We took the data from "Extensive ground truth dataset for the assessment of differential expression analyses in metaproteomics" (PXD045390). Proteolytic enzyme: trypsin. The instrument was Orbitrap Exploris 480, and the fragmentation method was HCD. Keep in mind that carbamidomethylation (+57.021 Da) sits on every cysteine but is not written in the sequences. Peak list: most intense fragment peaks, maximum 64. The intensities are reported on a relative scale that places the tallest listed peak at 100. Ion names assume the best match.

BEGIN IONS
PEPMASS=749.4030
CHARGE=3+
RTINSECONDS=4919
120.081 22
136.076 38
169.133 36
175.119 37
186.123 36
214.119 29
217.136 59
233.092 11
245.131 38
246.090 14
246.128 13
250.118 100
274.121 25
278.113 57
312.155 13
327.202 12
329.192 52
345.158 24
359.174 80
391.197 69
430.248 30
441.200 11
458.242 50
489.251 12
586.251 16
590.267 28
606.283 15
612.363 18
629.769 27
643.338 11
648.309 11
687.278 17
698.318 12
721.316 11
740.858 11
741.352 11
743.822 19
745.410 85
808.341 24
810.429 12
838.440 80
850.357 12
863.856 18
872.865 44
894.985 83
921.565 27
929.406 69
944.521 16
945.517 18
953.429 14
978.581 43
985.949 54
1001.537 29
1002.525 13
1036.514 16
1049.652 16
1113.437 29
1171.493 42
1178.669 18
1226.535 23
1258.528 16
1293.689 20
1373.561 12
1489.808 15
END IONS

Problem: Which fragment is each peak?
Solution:
175.119 y1 +R
921.565 y8
978.581 y9 +G
1178.669 y11 +EA
1293.689 y12 +D
1489.808 y14 +PV
745.410 y14²⁺
838.440 y16²⁺ +GE
894.985 y17²⁺ +I
944.521 y18²⁺ +V
1001.537 y19²⁺ +N
245.131 b2 +IM
359.174 b3 +N
458.242 b4 +V
217.136 a2
430.248 a4
312.155 int. PVD
327.202 int. NVI
345.158 int. MNV
441.200 int. EPVD

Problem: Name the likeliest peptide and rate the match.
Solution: IMNVIGEPVDEAGPLVTAHKR
ID confidence: 99%
Probably co-isolated: NYLLEELDSPSHEDSSEAGR, charge 3, m/z 750.01; its peaks: b2 278.113, b3 391.197, y6 606.283, y8 850.357, y11 1171.493, y12 1258.528, y13 1373.561